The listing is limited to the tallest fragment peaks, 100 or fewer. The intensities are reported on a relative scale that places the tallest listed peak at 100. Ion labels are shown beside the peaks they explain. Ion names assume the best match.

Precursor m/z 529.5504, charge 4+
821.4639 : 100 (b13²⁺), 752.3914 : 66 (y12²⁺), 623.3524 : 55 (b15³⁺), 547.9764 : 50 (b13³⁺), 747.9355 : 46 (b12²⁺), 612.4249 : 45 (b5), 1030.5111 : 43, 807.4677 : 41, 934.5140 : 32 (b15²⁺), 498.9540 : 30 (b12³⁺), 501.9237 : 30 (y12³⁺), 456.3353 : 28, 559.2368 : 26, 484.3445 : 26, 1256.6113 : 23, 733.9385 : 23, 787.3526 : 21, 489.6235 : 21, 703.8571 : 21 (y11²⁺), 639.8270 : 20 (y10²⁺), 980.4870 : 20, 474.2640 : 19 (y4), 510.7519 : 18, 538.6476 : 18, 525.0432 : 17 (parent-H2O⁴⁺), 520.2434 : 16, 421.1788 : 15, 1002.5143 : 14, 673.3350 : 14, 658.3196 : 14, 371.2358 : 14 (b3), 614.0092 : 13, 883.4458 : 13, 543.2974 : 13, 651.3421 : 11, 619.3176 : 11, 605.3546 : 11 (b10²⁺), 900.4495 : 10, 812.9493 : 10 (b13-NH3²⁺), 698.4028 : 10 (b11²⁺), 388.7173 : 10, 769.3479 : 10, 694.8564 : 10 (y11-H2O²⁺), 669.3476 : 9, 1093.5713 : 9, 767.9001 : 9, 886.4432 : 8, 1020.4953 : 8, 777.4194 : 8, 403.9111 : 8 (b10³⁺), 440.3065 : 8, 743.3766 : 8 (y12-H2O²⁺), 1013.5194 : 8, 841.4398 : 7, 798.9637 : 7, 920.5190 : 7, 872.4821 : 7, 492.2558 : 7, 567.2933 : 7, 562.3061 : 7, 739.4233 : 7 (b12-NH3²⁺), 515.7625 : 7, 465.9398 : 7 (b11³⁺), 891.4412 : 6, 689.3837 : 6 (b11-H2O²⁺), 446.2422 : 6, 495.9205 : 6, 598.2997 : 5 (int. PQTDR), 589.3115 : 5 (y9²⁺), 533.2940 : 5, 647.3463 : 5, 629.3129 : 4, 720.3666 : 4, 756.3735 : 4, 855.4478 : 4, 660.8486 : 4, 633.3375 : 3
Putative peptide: RITIKPQTDRWVFPETK
Certainty: 0.99
Next best: none
Calculated mass: 2114.1637 Da
Mass error: +4.2 ppm
Intensity explained: 49%
Cleavages seen: 10 of 16
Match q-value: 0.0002

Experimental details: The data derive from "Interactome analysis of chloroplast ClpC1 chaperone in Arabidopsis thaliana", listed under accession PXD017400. The sample was obtained from Arabidopsis thaliana. Experimental condition: material: rosette leaf, StrepTactin affinity eluate. The proteins underwent trypsin digestion. The peptides were measured on Q Exactive.